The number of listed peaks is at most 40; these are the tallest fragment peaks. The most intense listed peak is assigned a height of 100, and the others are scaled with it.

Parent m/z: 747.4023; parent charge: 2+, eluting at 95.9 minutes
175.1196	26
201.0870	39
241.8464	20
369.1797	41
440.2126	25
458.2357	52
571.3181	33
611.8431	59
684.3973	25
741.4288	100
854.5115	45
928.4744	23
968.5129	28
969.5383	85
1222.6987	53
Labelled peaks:
ion	m/z
y1	175.12
y4	458.24
y5	571.32
y6	684.40
y7	741.43
y8	854.51
y9	969.54
y12	1222.70
y12^2	611.84
b2	201.09
b4	369.18
Candidate: AEAPGVDLGILPEGR
Assignment confidence: high, 99%
Close rivals: none
Chemical formula: C65H108N18O22 | Theoretical neutral mass: 1492.7886 Da | Error: +1.0 ppm | Explained intensity: 85% | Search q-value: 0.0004 | From protein: Protein Niban 1 (Niban1, Q3UW53) | Protein's organism: Mus musculus | Specificity: one end was not made by the enzyme | Residues whose order the peaks leave open: A1-E2, G5-V6, P12-G14

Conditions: Sample species: Mus musculus. The sample was digested using trypsin. Instrument and fragmentation method: Orbitrap Exploris 480, HCD.